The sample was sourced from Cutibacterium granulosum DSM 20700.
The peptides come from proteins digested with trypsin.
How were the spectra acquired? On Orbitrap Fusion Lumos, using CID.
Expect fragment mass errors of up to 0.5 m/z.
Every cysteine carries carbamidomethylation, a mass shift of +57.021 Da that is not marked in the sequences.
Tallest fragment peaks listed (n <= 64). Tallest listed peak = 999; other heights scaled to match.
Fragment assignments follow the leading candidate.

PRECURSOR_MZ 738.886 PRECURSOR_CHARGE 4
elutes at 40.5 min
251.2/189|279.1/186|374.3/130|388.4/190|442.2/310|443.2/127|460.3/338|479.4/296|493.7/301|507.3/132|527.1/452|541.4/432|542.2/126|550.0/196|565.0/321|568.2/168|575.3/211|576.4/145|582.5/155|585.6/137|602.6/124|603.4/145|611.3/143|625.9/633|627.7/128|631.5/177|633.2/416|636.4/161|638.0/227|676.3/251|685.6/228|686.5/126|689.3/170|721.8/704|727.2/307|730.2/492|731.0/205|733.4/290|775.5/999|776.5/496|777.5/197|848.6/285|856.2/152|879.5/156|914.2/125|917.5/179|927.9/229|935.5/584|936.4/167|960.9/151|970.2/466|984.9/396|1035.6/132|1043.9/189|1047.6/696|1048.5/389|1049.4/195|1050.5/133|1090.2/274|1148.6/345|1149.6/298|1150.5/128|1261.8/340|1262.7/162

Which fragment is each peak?
388.4 b7++; 442.2 b4; 443.2 b4 iso1; 527.1 b15+++; 541.4 b5; 550.0 b10++; 565.0 b16+++; 631.5 y10++; 636.4 b18+++; 721.8 b14++; 775.5 b7; 776.5 b7 iso1; 914.2 y24+++; 927.9 y16++; 984.9 y17++; 1047.6 y8; 1048.5 y8 iso1; 1148.6 y9; 1149.6 y9 iso1; 1261.8 y10; 1262.7 y10 iso1

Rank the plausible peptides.
RGVEVPHPLISANAHIITPYHQTMDR - high, 99%

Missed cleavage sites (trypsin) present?
Yes: after R1 (1 in all).

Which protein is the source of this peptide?
Adenylosuccinate synthetase (purA, U1FC49), residues 89 to 114.

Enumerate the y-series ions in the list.
y8, y9, y10, y16, y17 and y24.